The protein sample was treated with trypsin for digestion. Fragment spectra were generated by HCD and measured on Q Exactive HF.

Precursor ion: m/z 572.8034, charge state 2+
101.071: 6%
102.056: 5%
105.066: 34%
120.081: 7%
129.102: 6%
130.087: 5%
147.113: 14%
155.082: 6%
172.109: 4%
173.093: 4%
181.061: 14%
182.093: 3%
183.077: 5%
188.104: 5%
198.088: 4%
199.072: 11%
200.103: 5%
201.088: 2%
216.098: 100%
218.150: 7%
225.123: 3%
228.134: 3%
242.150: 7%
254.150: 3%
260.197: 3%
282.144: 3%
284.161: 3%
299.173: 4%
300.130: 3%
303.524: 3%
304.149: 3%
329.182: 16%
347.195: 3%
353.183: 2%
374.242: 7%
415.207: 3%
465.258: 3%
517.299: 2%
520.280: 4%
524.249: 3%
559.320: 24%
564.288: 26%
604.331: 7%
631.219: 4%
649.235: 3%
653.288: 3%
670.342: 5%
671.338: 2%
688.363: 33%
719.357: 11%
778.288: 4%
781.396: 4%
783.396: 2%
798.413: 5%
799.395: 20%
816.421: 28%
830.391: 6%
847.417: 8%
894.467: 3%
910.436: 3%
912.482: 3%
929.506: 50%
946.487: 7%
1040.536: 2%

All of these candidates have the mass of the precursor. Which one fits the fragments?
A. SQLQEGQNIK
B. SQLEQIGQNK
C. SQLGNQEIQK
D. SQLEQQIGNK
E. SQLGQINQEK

The answer is A.

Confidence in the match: very strong, 99%
Ions assigned: 216.10 b2, 929.51 y8, 688.36 y6, 816.42 y7, 564.29 prec-NH3 2+, 559.32 y5, 799.40 y7-NH3, 329.18 b3, 147.11 y1, 199.07 b2-NH3, 242.15 internal QL, 374.24 y3, 101.07 imm. Q, 129.10 y1-H2O, 102.06 imm. E, 798.41 y7-H2O, 130.09 y1-NH3, 188.10 a2, 520.28 y9-H2O 2+, 198.09 b2-H2O, 260.20 y2, 300.13 internal GQN, 912.48 y8-NH3, 228.13 internal NI, 465.26 y8 2+, 671.34 y6-NH3, 1040.54 y9-NH3